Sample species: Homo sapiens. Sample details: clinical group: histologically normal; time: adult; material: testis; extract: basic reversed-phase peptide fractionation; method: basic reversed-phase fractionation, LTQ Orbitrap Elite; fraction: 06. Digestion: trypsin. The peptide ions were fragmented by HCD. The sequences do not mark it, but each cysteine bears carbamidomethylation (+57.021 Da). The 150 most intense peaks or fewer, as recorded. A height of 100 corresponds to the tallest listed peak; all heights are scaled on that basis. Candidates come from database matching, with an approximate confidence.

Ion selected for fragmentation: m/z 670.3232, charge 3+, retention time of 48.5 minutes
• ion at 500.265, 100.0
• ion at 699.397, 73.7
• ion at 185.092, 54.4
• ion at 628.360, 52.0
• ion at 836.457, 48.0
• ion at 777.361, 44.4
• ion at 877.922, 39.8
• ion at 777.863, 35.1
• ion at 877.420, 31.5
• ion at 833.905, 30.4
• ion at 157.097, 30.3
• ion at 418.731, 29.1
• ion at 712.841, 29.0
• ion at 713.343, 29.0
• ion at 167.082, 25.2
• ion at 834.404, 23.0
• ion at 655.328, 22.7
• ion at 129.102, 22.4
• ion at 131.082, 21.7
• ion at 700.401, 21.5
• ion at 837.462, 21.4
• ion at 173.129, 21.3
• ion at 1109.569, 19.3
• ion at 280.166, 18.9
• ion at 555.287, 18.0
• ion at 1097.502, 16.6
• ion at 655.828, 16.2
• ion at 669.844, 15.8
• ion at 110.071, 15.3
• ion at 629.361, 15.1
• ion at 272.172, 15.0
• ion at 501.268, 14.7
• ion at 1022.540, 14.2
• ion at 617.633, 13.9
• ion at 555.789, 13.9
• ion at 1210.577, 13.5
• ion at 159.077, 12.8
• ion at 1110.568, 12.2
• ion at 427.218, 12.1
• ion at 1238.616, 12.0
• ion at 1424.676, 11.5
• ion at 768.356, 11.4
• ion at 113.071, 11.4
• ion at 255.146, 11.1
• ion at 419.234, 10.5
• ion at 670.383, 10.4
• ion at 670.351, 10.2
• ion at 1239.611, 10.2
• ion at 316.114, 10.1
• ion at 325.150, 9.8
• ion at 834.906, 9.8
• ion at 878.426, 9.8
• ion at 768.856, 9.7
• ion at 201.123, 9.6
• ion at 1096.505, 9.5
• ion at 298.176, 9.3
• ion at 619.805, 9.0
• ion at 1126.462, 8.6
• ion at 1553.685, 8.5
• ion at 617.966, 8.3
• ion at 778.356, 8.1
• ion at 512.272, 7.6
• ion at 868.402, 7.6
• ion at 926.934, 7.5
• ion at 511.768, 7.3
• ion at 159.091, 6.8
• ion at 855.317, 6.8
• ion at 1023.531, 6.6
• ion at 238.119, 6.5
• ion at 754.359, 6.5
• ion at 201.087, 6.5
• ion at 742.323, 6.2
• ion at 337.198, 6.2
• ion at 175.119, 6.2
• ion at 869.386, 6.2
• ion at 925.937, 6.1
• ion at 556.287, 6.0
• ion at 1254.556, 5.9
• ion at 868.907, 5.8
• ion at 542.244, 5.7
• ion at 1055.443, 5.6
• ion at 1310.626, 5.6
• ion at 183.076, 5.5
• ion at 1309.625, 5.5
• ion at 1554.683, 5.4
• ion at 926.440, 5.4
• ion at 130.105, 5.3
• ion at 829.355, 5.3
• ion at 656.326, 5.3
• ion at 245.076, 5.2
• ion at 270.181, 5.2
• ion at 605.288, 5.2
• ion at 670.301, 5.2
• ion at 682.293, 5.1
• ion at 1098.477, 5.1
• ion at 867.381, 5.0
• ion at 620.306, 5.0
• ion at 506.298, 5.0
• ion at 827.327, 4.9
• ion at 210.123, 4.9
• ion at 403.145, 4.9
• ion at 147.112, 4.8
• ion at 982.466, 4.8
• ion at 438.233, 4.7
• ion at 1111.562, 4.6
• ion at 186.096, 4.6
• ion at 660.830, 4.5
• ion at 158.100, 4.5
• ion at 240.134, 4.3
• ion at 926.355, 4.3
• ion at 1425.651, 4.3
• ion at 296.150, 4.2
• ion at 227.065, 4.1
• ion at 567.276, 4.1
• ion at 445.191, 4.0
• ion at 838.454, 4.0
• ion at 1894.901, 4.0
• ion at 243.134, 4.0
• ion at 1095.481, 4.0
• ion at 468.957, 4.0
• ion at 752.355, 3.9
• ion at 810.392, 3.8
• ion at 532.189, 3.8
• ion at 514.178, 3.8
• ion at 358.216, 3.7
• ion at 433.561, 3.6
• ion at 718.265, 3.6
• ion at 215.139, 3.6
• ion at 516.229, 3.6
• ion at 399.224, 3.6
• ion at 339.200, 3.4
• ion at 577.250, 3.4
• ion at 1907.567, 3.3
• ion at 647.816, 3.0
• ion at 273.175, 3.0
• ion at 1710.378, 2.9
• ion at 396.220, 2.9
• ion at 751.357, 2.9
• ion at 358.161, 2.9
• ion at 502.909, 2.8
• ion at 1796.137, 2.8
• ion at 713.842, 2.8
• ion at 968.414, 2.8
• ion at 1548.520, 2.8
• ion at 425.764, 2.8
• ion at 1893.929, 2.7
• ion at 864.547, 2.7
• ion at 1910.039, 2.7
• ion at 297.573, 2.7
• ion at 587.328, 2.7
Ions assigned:
175.119,y1
272.172,y2
500.265,y4
628.360,y5
699.397,y6
836.457,y7
418.731,y7++
1022.540,y8
511.768,y8++
1109.569,y9
555.287,y9++
1238.616,y10
619.805,y10++
655.328,y11++
1424.676,y12
712.841,y12++
777.361,y13++
833.905,y14++
877.420,y15++
617.633,y16+++
159.077,b2
255.146,y2-NH3
768.356,y13-H2O++
238.119,b3-H2O
325.150,b4-H2O
438.233,b5-H2O
567.276,b6-H2O
131.082,a2
157.097,int. PS-CO
167.082,int. PS-H2O
173.129,int. SI-CO
183.076,int. AE-H2O
185.092,int. PS
201.087,int. AE
201.123,int. SI
215.139,int. IE-CO
227.065,int. ED-H2O
243.134,int. IE
245.076,int. ED
280.166,int. PSI-H2O
298.176,int. PSI
316.114,int. EDA
337.198,int. HAK
358.161,int. IED
399.224,int. TPSI
403.145,int. DAES
427.218,int. PSIE
445.191,int. SIED
542.244,int. PSIED
110.071,imm. H
159.091,imm. W
158.100,int. PS-CO 13C
186.096,int. PS 13C
273.175,y2 13C
419.234,y7++ 13C
501.268,y4 13C
512.272,y8++ 13C
555.789,y9++ 13C
556.287,y9++ 13C2
617.966,y16+++ 13C
620.306,y10++ 13C
629.361,y5 13C
655.828,y11++ 13C
656.326,y11++ 13C2
700.401,y6 13C
713.343,y12++ 13C
713.842,y12++ 13C2
768.856,y13-H2O++ 13C
777.863,y13++ 13C
834.404,y14++ 13C
834.906,y14++ 13C2
837.462,y7 13C
877.922,y15++ 13C
878.426,y15++ 13C2
1110.568,y9 13C
1111.562,y9 13C2
1239.611,y10 13C
Candidates, best first:
* GTPSIEDAESWHAKPMPR: high, 99%
Modified residues: none | Molecular formula: C87H133N25O28S | Monoisotopic mass: 2007.9473 Da | Matched intensity: 76% | Bond coverage: 15 of 17 | From protein: Transketolase-like protein 1 (TKTL1, P51854) | Position in protein: 221-238 | Protein's organism: Homo sapiens | Neutral mass: 2007.948 Da | Residues the ladder does not order: G1-T2, P15-M16